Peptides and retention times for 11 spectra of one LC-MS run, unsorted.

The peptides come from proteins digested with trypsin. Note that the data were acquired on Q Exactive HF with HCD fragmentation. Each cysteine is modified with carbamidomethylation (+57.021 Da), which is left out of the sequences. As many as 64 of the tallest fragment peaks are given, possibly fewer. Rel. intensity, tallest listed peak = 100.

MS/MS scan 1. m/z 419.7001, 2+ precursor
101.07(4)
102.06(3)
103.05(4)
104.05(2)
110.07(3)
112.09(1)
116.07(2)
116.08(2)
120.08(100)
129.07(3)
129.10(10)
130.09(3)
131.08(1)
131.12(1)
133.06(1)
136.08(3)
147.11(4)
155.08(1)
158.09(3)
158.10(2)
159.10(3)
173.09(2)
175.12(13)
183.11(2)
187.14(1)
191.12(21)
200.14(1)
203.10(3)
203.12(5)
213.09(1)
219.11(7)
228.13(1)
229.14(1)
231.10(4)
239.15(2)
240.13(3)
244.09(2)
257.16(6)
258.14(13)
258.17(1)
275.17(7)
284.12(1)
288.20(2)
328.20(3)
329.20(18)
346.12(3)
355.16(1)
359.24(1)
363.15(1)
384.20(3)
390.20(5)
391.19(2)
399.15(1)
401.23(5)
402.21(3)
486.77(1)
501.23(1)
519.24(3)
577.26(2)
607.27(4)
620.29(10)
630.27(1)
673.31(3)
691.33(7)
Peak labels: imm. F (120.08), a2 (191.12), y2-NH3 (258.14), y5 (620.29), y1-H2O (129.10), y2 (275.17), y6 (691.33), b2 (219.11), y2-H2O (257.16), y3 (390.20), int TE (231.10), y1 (147.11), imm. Q (101.07), int TED (346.12), y6-H2O (673.31), int TE-CO (203.10), imm. E (102.06), y1-NH3 (130.09), y4 (519.24), int DQ (244.09), int AT (173.09), int TE-H2O (213.09), int AT-H2O (155.08), y4-H2O (501.23)
Suggested sequence: FATEDQK (confident, 99%)
Eluted at 9.4 min

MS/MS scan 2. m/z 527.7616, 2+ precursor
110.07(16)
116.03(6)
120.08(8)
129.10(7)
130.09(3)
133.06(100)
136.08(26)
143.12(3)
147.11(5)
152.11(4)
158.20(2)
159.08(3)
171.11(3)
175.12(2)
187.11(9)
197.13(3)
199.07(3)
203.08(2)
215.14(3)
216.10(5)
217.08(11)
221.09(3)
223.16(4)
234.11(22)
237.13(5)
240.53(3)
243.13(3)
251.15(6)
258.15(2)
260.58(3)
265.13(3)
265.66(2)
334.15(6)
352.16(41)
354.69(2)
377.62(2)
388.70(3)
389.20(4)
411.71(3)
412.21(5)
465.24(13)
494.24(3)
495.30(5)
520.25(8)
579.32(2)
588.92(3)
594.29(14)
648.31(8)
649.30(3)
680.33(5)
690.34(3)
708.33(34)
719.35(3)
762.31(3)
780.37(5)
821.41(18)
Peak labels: y1 (133.06), b3 (352.16), b6 (708.33), y2 (234.11), b7 (821.41), imm. H (110.07), b5 (594.29), b4 (465.24), y2-NH3 (217.08), a2 (187.11), y1-NH3 (116.03), int HI (251.15), b3-H2O (334.15), y2-H2O (216.10), int VH (237.13), a6 (680.33), int HI-CO (223.16), y7-H2O 2+ (411.71), int LT (215.14), int LT-H2O (197.13), int IE (243.13)
Suggested sequence: DVHIENLTN (confident, 99%)
Eluted at 28.1 min

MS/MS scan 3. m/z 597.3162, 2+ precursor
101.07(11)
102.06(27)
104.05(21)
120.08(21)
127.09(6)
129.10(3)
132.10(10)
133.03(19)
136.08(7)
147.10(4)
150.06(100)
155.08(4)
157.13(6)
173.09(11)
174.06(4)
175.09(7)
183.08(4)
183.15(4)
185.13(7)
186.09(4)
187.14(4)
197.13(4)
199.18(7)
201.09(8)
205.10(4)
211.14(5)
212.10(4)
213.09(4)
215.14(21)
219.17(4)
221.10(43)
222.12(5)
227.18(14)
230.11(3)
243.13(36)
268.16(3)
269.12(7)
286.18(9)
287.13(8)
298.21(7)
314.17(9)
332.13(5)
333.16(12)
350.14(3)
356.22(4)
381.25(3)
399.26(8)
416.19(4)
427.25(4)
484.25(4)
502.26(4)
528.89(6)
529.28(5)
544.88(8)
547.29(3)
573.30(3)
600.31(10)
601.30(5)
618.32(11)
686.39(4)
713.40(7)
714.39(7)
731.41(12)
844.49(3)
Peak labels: y1 (150.06), y2 (221.10), int LE (243.13), imm. E (102.06), imm. F (120.08), imm. M (104.05), int TL (215.14), int IL (227.18), b7 (731.41), b3 (333.16), int EA-CO (173.09), imm. Q (101.07), b6 (618.32), b6-H2O (600.31), int TLA (286.18), int LEA (314.17), int TLAI (399.26), int GQT (287.13), int EA (201.09), int IL-CO (199.18), int LAI (298.21), b7-H2O (713.40), int GQT-H2O (269.12), int LA (185.13), b7-NH3 (714.39), int LA-CO (157.13), y3-H2O (332.13), b6-NH3 (601.30), b5-H2O (529.28), b4-H2O (416.19), int QT-H2O (212.10), int TL-H2O (197.13), int EA-H2O (183.08), int GQ (186.09), b2 (205.10), int ILE (356.22), int TL-CO (187.14), int TLA-H2O (268.16), b8 (844.49), y3 (350.14), b5 (547.29), int QT (230.11)
Suggested sequence: FGQTLAILEAM (confident, 99%)
Eluted at 52.1 min

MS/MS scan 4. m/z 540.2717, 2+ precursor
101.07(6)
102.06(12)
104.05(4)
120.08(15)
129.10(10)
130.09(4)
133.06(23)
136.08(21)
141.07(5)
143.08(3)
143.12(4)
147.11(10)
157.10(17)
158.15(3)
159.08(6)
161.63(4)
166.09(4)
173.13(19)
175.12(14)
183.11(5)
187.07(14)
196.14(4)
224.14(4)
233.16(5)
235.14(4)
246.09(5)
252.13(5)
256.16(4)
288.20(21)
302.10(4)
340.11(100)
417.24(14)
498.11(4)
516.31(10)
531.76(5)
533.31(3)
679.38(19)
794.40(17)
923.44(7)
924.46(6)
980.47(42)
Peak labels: y8 (980.47), y2 (288.20), imm. Y (136.08), y5 (679.38), b2 (157.10), y6 (794.40), y1 (175.12), y3 (417.24), int GE (187.07), imm. E (102.06), y4 (516.31), a2 (129.10), y7 (923.44), int GE-CO (159.08), precursor-NH3 2+ (531.76), int GED (302.10)
Suggested sequence: VGEDYVEIR (confident, 99%)
Eluted at 28.9 min

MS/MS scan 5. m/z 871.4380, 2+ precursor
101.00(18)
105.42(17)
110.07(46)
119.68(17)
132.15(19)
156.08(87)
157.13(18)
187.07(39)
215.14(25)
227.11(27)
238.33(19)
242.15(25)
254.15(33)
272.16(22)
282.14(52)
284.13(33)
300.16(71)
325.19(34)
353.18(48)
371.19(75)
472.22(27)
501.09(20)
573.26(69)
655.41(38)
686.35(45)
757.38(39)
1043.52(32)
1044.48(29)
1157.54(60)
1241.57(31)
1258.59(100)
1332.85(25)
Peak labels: y13 (1258.59), y1 (156.08), b4 (371.19), b3 (300.16), y6 (573.26), y12 (1157.54), b3-H2O (282.14), b4-H2O (353.18), imm. H (110.07), y7 (686.35), b2 (187.07), y8 (757.38), y3 (284.13), y11 (1043.52), y13-NH3 (1241.57), y2 (227.11), y5 (472.22), int GLA (242.15), int LT (215.14), a3 (272.16)
Suggested sequence: EGLALTNGTQALTSTGAH (confident, 99%)
Eluted at 41.8 min

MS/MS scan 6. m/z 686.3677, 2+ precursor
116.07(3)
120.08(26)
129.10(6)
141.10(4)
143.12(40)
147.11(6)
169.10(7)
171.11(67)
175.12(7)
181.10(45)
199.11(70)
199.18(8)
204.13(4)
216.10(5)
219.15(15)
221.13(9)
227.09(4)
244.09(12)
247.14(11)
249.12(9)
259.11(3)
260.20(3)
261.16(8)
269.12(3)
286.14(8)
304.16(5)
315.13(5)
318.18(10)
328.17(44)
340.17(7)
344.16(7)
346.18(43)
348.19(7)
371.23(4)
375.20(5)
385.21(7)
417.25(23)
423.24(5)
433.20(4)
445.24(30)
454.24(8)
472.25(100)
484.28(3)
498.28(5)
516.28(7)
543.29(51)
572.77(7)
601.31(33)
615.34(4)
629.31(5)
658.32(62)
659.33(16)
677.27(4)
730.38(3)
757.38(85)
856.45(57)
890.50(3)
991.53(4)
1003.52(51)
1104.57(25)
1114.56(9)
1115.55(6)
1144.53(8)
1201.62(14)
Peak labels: y6 (472.25), y9 (757.38), int PT (199.11), b2 (171.11), y8 (658.32), y10 (856.45), y7 (543.29), y11 (1003.52), int PT-H2O (181.10), int PTF-H2O (328.17), int PTF (346.18), a2 (143.12), y13 2+ (601.31), int VPTF (445.24), imm. F (120.08), y12 (1104.57), int FV-CO (219.15), y13 (1201.62), int FV (247.14), y4 (318.18), int TF (249.12), int TF-CO (221.13), int VDA (286.14), y3 (261.16), int VVDA (385.21), int TFV (348.19), int AP (169.10), y1 (147.11), y1-H2O (129.10), y5 (375.20), int AP-CO (141.10), y2 (204.13), int PGGG (269.12)
Suggested sequence: AVPTFVVDAPGGGGK (confident, 99%)
Eluted at 34.9 min

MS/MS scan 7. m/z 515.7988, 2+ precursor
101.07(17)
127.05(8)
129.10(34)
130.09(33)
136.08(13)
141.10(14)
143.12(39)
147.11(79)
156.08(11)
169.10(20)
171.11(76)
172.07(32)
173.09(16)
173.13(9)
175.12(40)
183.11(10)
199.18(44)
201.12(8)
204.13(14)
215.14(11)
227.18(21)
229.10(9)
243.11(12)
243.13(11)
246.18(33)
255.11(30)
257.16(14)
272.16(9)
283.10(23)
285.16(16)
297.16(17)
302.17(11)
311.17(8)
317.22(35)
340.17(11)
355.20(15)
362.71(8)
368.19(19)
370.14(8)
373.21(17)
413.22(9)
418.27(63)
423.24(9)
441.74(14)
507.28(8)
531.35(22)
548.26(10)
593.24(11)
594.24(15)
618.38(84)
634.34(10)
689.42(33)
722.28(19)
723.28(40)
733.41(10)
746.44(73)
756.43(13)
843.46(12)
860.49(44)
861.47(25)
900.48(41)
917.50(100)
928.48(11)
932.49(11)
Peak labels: y10 (917.50), y6 (618.38), y1 (147.11), b2 (171.11), y8 (746.44), y4 (418.27), y9 (860.49), y10-NH3 (900.48), a2 (143.12), y3 (317.22), y1-H2O (129.10), y2 (246.18), y1-NH3 (130.09), y7 (689.42), int GN (172.07), y5 (531.35), int ASIT (373.21), int TA (173.09), b3 (285.16), a3 (257.16), int NGA (243.11), y9-NH3 (843.46), int IT (215.14), int SIT (302.17), int SI-H2O (183.11), int SI-CO (173.13), int ASI (272.16), int GNG (229.10), int SI (201.12), precursor-NH3 2+ (507.28)
Suggested sequence: LGNGASITAVK (confident, 99%)
Eluted at 20.5 min

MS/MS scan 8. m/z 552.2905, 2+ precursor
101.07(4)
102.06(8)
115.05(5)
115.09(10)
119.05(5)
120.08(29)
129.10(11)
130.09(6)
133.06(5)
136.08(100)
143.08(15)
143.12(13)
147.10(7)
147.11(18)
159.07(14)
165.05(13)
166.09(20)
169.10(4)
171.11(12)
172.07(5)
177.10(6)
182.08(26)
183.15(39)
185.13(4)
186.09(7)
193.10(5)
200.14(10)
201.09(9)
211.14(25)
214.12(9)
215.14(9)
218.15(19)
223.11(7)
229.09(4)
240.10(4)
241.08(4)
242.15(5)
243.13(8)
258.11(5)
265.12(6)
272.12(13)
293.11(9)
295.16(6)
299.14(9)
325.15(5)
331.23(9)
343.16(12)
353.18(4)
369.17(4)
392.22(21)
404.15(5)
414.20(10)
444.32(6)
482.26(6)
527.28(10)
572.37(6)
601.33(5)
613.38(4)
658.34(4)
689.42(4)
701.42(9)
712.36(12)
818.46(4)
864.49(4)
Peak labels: imm. Y (136.08), y1 (182.08), y3 (392.22), b2 (143.08), int AAE (272.12), b4 (343.16), b8 (712.36), b6 (527.28), b5 (414.20), a2 (115.09), b3 (214.12), imm. E (102.06), y2 (295.16), b4-H2O (325.15), int ALG (242.15), imm. Q (101.07)
Suggested sequence: AAAEALGQPLY (confident, 99%)
Eluted at 39.6 min

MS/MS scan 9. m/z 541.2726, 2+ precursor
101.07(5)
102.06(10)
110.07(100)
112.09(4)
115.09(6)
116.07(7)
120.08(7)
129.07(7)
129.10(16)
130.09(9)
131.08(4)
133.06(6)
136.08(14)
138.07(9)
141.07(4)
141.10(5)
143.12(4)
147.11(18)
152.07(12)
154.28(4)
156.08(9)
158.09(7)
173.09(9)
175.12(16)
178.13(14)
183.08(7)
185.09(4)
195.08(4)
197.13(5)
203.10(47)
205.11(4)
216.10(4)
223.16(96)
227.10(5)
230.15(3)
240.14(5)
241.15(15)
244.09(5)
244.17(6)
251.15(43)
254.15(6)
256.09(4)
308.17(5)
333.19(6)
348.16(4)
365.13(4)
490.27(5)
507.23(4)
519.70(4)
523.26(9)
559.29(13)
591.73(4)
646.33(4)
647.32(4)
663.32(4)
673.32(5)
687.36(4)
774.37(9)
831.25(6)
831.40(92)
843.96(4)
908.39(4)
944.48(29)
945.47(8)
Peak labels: imm. H (110.07), a2 (223.16), y8 (831.40), b2 (251.15), y9 (944.48), y1 (175.12), y5 (559.29), imm. E (102.06), b5 (523.26), y7 (774.37), y1-NH3 (158.09), y3 (333.19), b3 (308.17), int PE (227.10), y6 (673.32), int TN (216.10), imm. R-NH3 (112.09)
Suggested sequence: HIGTNPETGR (confident, 99%)
Eluted at 9.2 min

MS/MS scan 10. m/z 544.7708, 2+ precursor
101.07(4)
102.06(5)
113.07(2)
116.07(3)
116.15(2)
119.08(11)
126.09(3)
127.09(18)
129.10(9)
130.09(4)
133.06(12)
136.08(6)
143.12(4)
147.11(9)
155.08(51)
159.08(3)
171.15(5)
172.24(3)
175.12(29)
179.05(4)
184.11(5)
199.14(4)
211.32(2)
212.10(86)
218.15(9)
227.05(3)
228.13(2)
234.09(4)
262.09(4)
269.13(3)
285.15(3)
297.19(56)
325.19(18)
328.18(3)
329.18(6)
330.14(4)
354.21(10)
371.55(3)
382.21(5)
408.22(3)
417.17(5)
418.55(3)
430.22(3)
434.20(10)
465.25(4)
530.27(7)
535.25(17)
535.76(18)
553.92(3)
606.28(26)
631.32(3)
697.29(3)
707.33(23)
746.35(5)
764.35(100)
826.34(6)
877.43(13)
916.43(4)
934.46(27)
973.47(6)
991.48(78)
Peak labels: y8 (764.35), b3 (212.10), y11 (991.48), a4 (297.19), b2 (155.08), y1 (175.12), y10 (934.46), y6 (606.28), y7 (707.33), a2 (127.09), b4 (325.19), precursor-H2O 2+ (535.76), y5 (535.25), y9 (877.43), y4 (434.20), a5 (354.21), int GLGT (329.18), y11-H2O (973.47), y8-H2O (746.35), b5 (382.21), a3 (184.11), y4-NH3 (417.17), b6-H2O (465.25), y3-NH3 (330.14), int GGLG (285.15), y9-H2O 2+ (430.22), int GT (159.08), int GGL (228.13)
Suggested sequence: PGGLGTATSGDR (confident, 99%)
Eluted at 13.0 min

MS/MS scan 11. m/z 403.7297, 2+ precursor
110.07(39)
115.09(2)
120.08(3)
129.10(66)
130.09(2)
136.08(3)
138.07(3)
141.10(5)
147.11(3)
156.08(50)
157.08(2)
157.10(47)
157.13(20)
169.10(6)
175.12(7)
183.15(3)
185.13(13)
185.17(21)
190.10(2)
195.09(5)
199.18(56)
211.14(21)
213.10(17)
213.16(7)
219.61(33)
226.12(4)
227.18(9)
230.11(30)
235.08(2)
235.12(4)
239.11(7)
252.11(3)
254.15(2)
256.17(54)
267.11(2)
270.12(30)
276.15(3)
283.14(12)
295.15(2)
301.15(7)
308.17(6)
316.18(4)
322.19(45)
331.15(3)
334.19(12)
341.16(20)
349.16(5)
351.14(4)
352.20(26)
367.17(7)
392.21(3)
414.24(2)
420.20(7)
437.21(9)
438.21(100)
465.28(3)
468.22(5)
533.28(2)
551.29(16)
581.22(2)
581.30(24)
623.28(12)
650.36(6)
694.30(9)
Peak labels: y5 (438.21), a2 (129.10), b3 (256.17), y1 (156.08), b2 (157.10), imm. H (110.07), y5 2+ (219.61), y3 (270.12), int LP (211.14), int VL-CO (185.17), y4 (341.16), y2 (213.10), y6 (551.29), int PAGG (283.14), int VL (213.16), y7 (650.36), int PA (169.10), int PA-CO (141.10), y2-H2O (195.09), int PAG (226.12), int LP-CO (183.15), y3-H2O (252.11), y1-H2O (138.07), y6 2+ (276.15)
Suggested sequence: GVVLPAGGH (confident, 99%)
Eluted at 20.3 min